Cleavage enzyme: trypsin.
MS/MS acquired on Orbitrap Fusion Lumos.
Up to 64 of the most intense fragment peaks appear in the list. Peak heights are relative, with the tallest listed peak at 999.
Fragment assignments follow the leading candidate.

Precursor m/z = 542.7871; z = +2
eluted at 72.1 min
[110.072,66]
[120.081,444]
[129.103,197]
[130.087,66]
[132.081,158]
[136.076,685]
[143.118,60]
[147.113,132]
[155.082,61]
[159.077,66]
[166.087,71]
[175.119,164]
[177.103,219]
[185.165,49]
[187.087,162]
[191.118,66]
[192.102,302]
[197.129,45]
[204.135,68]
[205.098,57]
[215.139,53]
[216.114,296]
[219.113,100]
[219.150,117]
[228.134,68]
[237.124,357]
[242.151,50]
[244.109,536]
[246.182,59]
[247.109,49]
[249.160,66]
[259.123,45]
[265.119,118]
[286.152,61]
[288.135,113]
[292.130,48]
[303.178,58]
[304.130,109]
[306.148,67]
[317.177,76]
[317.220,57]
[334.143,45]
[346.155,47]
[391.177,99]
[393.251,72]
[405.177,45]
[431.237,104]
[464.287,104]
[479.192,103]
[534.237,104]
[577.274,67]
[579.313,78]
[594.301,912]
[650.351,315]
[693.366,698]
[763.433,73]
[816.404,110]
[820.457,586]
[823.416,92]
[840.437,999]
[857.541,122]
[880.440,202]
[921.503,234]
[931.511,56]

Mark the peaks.
147.113	y1
246.182	y2
393.251	y3
464.287	y4
579.313	y5
650.351	y6
763.433	y7
820.457	y8
921.503	y9
265.119	b2
129.103	y1-18
130.087	y1-17
247.109	b2-18
304.130	b3-18
237.124	a2
242.151	GIA internal
405.177	ADAF internal
120.081	immonium F
136.076	immonium Y

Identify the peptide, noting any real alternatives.
YTGIADAFVK (99%)

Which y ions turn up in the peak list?
y1, y2, y3, y4, y5, y6, y7, y8 and y9.

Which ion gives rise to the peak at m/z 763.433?
m/z 763.433 is due to y7, that is, the last 7 residues (IADAFVK), charge 1+.

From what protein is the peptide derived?
Mitochondrial glutamate carrier 2 (g.40905, A0A1B6G8Z8, Cuerna arida), residues 273 to 282; it is shared, with other genes numbering 1.

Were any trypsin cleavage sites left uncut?
None present.